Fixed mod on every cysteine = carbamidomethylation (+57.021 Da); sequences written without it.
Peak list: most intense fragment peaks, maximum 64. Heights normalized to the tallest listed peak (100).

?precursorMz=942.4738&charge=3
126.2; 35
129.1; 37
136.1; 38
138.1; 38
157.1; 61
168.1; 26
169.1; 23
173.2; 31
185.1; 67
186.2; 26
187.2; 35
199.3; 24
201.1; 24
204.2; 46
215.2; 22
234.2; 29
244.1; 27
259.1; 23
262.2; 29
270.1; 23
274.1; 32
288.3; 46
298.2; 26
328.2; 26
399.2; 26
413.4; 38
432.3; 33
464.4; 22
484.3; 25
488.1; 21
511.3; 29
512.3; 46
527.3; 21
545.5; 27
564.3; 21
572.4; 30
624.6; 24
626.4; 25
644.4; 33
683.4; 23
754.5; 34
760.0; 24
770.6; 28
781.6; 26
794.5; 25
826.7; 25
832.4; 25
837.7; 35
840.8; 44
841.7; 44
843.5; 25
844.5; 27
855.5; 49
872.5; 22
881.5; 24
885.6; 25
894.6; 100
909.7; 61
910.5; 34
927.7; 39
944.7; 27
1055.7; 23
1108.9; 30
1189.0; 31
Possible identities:
* ALLDVLQRPLS[+79.9663]PGNSESLTATANYSK, probable, 90%
Precursor error: -0.4 ppm
Matched intensity: 29%
Matched peaks: y2 234.2, y3^2 199.3, y4 511.3, y6 683.4, y7 754.5, y8 855.5, y10 1055.7, y15^2 770.6, y24^3 881.5, b2 185.1, b3 298.2, b4 413.4, b5 512.3, b8 909.7, y5-18 564.3, y21-98^2 1108.9, immonium Y 136.1

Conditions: Organism of origin: Homo sapiens. The sample: material: fresh frozen brain tissue; clinical group: normal brain. The measurements were made on Orbitrap Fusion Lumos. Fragments were measured at unit resolution, so match them within 0.5 m/z.